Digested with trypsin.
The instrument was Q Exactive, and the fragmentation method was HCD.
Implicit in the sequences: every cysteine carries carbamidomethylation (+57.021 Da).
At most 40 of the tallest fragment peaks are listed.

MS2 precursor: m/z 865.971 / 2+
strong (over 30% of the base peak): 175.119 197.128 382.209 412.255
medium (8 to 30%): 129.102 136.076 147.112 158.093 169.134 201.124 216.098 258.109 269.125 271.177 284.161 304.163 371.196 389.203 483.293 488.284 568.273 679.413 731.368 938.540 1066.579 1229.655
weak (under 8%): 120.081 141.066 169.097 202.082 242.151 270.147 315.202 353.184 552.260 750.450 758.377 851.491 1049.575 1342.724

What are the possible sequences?
ISSTLYQSTAPVAPPAK (confidence 0.99)

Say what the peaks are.
129.102  y1-H2O
136.076  imm Y
147.112  y1
169.097  int AP
169.134  int PV-CO
197.128  int PV
201.124  b2
216.098  int QS
270.147  b3-H2O
315.202  y3
371.196  b4-H2O
389.203  b4
412.255  y4
483.293  y5
679.413  y7
750.450  y8
851.491  y9
1066.579  y11
1229.655  y12
1342.724  y13

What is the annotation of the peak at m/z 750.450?
The m/z 750.450 peak is y8, meaning the last 8 residues (APVAPPAK), charge 1+.

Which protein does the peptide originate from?
Dolichyl-diphosphooligosaccharide--protein glycosyltransferase subunit KCP2 (KRTCAP2, A0A674GXK7), residues 164 to 180.

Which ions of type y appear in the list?
y1, y3, y4, y5, y7, y8, y9, y11, y12 and y13.